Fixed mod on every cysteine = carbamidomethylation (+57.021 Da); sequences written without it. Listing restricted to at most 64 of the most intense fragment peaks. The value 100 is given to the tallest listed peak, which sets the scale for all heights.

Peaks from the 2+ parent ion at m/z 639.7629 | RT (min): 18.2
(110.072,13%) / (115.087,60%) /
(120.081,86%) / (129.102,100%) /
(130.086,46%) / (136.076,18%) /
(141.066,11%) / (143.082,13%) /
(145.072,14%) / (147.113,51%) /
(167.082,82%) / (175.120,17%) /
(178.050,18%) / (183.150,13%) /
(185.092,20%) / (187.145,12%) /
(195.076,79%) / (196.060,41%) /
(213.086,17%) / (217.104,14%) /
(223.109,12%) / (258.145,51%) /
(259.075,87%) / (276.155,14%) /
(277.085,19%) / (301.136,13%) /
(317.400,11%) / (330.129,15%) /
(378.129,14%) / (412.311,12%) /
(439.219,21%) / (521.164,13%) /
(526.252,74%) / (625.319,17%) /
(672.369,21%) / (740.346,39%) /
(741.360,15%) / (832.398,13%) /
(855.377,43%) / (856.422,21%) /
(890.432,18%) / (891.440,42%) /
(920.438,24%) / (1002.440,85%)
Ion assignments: 147.113 -> y1 +K | 276.155 -> y2 +E | 439.219 -> y3 +Y | 526.252 -> y4 +S | 625.319 -> y5 +V | 740.346 -> y6 +D | 855.377 -> y7 +D | 1002.440 -> y8 +F | 277.085 -> b2 +EM(ox) | 129.102 -> y1-H2O | 130.086 -> y1-NH3 | 258.145 -> y2-H2O | 213.086 -> b2-CH4SO | 259.075 -> b2-H2O | 521.164 -> b4-H2O | 330.129 -> internal DDV | 378.129 -> internal FDD | 120.081 -> immonium F | 136.076 -> immonium Y
Likeliest peptide: EM(ox)FDDVSYEK (confident)
Formula: C55H79N11O22S
Calculated mass: 1277.5122 Da
Explained intensity: 57%
Bonds covered: 8 of 9
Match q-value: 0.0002
Neutral mass: 1277.511 Da

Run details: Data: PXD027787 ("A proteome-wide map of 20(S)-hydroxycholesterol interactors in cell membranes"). The sample material stems from Mus musculus. Sample details: strain: NIH3T3; material: cell lysate; extract: biotinylated 20(S)-hydroxycholesterol probe pulldown. Digestion: trypsin. For these spectra the fragmentation method was HCD.